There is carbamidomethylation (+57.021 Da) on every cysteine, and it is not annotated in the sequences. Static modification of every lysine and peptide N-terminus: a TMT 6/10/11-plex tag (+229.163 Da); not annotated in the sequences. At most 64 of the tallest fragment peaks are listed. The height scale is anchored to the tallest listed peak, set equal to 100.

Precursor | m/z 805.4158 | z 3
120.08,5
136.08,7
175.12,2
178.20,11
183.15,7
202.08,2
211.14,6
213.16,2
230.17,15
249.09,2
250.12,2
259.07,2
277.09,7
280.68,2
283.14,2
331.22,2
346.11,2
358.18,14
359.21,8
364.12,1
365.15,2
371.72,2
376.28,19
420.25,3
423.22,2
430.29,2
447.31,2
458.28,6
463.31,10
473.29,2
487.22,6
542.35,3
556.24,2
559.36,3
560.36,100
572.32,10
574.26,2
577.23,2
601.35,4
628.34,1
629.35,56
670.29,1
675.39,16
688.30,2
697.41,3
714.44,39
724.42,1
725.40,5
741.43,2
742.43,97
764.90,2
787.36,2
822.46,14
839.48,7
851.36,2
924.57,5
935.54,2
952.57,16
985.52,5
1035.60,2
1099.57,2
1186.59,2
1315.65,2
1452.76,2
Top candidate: EVNGLPIM(ox)ESNYFDPSK, 99%
PTMs: oxidation on M8; Calculated mass: 2413.2241 Da; Matched intensity: 91%; Taxon: Mus musculus; Precursor neutral mass: 2413.226 Da; Order taken from the database: none
Assignments:
120.08,5 [immonium F]
136.08,7 [immonium Y]
175.12,2 [none]
178.20,11 [none]
183.15,7 [internal LP-CO]
202.08,2 [internal SN]
211.14,6 [internal LP]
213.16,2 [none]
230.17,15 [intact tag]
249.09,2 [internal M(ox)E-CO]
250.12,2 [none]
259.07,2 [internal M(ox)E-H2O]
277.09,7 [internal M(ox)E]
280.68,2 [y3++]
283.14,2 [none]
331.22,2 [a1]
346.11,2 [internal M(ox)ES-H2O]
358.18,14 [internal PIM(ox)]
359.21,8 [b1]
364.12,1 [internal M(ox)ES]
365.15,2 [internal SNY]
371.72,2 [none]
376.28,19 [y1]
420.25,3 [none]
423.22,2 [none]
430.29,2 [a2]
447.31,2 [none]
458.28,6 [b2]
463.31,10 [y2]
473.29,2 [none]
487.22,6 [internal PIM(ox)E]
542.35,3 [y3-H2O]
556.24,2 [none]
559.36,3 [none]
560.36,100 [y3]
572.32,10 [b3]
574.26,2 [internal PIM(ox)ES]
577.23,2 [none]
601.35,4 [a4]
628.34,1 [none]
629.35,56 [b4]
670.29,1 [none]
675.39,16 [y4]
688.30,2 [internal PIM(ox)ESN]
697.41,3 [none]
714.44,39 [a5]
724.42,1 [b5-H2O]
725.40,5 [b5-NH3]
741.43,2 [none]
742.43,97 [b5]
764.90,2 [none]
787.36,2 [none]
822.46,14 [y5]
839.48,7 [b6]
851.36,2 [none]
924.57,5 [a7]
935.54,2 [b7-NH3]
952.57,16 [b7]
985.52,5 [y6]
1035.60,2 [b8-CH4SO]
1099.57,2 [y7]
1186.59,2 [y8]
1315.65,2 [y9]
1452.76,2 [none]

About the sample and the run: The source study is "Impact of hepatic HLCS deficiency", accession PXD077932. Sample organism: Mus musculus. The sample: run type: fraction series; material: liver; genotype: Hlcs floxed; time: 24 h fasted; tmt mix: eGFP-injected control and iCre-injected Hlcs liver knockout; fraction: 13. Cleaved with trypsin. Instrument used: Orbitrap Fusion Lumos. Fragmentation used: HCD.